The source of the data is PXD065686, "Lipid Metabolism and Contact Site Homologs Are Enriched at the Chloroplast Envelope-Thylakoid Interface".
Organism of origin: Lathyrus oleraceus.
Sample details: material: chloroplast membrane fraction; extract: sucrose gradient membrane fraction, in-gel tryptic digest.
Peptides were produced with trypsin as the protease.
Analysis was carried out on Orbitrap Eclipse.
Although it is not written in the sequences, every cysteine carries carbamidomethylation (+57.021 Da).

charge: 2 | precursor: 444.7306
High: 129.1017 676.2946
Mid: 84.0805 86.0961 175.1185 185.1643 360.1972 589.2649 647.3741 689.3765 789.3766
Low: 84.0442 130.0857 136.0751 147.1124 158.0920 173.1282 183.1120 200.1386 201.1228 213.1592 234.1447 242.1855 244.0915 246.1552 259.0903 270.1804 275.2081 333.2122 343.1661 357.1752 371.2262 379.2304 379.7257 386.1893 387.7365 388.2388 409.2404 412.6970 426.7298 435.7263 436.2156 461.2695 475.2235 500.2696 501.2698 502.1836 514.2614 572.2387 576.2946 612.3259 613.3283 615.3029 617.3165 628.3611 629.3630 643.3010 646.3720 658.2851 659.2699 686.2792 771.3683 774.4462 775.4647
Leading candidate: VLSNDNAR
Estimated confidence: 0.99
Modified residues: none
Theoretical neutral mass: 887.4461 Da
Bonds covered: 7 of 7
Protein's organism: Pisum sativum
Assignments: imm. L/I at 86.0961; y1-NH3 at 158.0920; internal-LS-CO at 173.1282; y1 at 175.1185; internal-LS-H2O at 183.1120; a2 at 185.1643; internal-LS at 201.1228; b2 at 213.1592; y2 at 246.1552; y3-NH3 at 343.1661; y3 at 360.1972; y7-H2O 2+ at 386.1893; p-H2O 2+ at 435.7263; p-NH3 2+ at 436.2156; y4 at 475.2235; y5-NH3 at 572.2387; y5 at 589.2649; a6 at 615.3029; b6 at 643.3010; y6-H2O at 658.2851; y6-NH3 at 659.2699; y6 at 676.2946; y7-H2O at 771.3683; y7 at 789.3766
Probably co-isolated: AKLDQVSK, charge 2, m/z 444.76; its peaks: y1 at 147.1124; b2 at 200.1386; y2 at 234.1447; y3 at 333.2122; y4 at 461.2695; y5 at 576.2946; y6 at 689.3765